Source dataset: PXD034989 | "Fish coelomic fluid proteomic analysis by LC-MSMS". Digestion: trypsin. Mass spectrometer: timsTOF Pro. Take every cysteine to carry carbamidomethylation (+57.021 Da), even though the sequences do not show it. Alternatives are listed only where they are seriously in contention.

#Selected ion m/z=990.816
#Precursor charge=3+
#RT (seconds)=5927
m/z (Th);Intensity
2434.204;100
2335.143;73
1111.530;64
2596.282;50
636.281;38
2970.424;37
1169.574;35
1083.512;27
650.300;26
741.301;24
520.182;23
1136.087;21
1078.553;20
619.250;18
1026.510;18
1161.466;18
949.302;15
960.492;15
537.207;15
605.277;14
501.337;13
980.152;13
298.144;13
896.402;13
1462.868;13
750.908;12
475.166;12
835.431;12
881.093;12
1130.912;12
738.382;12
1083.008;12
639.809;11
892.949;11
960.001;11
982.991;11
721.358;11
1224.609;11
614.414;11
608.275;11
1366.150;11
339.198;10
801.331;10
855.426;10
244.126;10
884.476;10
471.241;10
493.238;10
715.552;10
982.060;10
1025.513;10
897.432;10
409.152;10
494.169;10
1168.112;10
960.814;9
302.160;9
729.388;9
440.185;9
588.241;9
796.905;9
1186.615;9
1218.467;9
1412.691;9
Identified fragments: y13 2+ 796.905, y16 2+ +VNI 960.001, y17 2+ +M 1025.513, y18 2+ +D 1083.008, y19 2+ +G 1111.530, y20 +L 2335.143, y21 +V 2434.204, b5 537.207, b6 +V 636.281, y24-H2O 2+ 1412.691, b5-NH3 520.182, b6-NH3 619.250, p 2970.424, int. NMY 409.152, y18 2+ M+1 1083.512
Proposed peptides:
- AGNMYVLGDMVNIEASVM(ox)QYFHVPLR - highly likely, 85%
- none of these - less likely, 15%
PTMs: oxidation on M18 | Calculated monoisotopic mass: 2969.4238 Da | Explained intensity: 41% | Cleavages seen: 7 of 25 | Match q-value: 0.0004